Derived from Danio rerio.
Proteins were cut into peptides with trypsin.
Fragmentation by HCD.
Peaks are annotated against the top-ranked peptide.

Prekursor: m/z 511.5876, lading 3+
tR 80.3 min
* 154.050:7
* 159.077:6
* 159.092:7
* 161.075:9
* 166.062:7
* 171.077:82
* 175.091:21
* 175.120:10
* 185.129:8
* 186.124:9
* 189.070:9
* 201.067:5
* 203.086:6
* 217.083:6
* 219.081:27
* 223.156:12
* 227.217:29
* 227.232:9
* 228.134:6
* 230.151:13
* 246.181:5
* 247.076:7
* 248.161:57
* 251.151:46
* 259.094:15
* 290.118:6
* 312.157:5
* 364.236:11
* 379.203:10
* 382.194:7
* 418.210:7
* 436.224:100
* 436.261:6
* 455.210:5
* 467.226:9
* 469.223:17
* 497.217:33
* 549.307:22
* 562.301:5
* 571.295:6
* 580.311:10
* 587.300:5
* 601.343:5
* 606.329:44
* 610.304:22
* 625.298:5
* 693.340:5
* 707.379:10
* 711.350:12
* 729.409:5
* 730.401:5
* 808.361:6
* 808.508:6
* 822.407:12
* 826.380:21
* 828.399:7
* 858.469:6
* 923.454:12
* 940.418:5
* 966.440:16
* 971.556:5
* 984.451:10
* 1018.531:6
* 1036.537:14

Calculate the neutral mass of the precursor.
The expression (m/z − 1.00728) × 3 evaluates to 1531.741 Da.

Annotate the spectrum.
248.161 y2 +TK, 379.203 y3 +M, 436.224 y4 +G, 549.307 y5 +I, 606.329 y6 +G, 707.379 y7 +T, 822.407 y8 +D, 923.454 y9 +T, 1036.537 y10 +I, 587.300 y11^2 +H, 247.076 b2 +N[Deamidated]M, 497.217 b4 +LH, 610.304 b5 +I, 711.350 b6 +T, 826.380 b7 +D, 984.451 b9 +TG, 230.151 y2-H2O, 418.210 y4-H2O, 1018.531 y10-H2O, 693.340 b6-H2O, 808.361 b7-H2O, 455.210 b8-H2O^2, 966.440 b9-H2O, 219.081 a2, 469.223 a4, 159.077 TG internal, 161.075 GM-CO internal, 189.070 GM internal, 217.083 TD internal, 223.156 LH-CO internal, 228.134 GIG internal, 251.151 LH internal, 290.118 GMT internal, 364.236 LHI internal, 382.194 MLH internal, 467.226 HITD internal

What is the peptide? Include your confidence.
  N[Deamidated]MLHITDTGIGMTK, high